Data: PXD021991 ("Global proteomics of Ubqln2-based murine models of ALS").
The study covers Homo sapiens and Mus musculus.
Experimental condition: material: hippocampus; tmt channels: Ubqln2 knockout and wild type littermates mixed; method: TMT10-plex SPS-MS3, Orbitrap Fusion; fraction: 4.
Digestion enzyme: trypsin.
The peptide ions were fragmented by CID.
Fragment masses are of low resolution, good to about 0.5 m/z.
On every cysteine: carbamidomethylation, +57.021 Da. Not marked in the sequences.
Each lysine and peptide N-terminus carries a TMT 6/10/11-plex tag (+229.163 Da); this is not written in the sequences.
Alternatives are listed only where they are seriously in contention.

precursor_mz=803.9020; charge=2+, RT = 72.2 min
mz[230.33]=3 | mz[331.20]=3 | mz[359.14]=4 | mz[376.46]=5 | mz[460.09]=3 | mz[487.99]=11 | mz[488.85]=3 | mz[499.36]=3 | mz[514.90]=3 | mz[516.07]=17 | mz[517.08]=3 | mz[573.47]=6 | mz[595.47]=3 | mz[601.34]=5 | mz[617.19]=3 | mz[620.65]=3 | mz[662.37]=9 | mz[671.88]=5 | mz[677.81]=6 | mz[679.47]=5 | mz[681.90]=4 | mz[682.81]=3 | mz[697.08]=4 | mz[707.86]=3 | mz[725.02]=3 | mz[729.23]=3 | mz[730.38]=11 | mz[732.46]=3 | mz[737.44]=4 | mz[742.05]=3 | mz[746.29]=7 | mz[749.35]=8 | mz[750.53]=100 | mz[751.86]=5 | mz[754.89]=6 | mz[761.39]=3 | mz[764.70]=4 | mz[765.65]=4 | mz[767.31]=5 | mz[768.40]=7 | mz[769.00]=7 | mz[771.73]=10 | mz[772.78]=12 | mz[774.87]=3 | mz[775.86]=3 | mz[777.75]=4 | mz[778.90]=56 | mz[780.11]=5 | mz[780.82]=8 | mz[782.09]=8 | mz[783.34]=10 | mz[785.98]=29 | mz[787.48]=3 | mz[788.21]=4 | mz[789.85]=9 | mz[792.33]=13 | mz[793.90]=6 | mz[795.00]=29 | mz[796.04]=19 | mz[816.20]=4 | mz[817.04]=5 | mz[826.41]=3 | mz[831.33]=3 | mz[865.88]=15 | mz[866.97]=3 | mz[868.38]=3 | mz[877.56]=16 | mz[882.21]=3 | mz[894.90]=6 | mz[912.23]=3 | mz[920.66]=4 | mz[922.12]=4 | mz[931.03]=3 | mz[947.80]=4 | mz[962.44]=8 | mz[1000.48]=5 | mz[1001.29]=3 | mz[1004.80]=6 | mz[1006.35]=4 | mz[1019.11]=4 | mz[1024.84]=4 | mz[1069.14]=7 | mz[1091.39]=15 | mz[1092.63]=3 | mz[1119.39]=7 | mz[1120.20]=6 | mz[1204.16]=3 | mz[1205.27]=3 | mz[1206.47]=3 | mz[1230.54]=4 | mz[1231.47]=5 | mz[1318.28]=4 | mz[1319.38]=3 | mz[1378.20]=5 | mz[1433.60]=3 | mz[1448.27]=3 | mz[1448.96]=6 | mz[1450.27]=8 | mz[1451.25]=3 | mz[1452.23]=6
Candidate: EEIETMENLNR (99%)
PTMs: only the fixed ones
Formula: C63[13C]4H112N17[15N]O25S
Monoisotopic mass: 1605.7871 Da
Error: +1.4 ppm
Explained intensity: 21%
Bond coverage: 7 of 10
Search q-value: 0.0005
Peaks accounted for: y4 = 516.07 | y7 = 877.56 | y8 = 1006.35 | y9 = 1119.39 | b1 = 359.14 | b2 = 487.99 | b3 = 601.34 | b4 = 730.38 | b5 = 831.33 | b6 = 962.44 | b7 = 1091.39 | y10-H2O = 1230.54 | y10-NH3 = 1231.47 | a1 = 331.20 | a2 = 460.09 | prec-H2O++ = 795.00 | b2 iso1 = 488.85 | y4 iso1 = 517.08 | y9 iso1 = 1120.20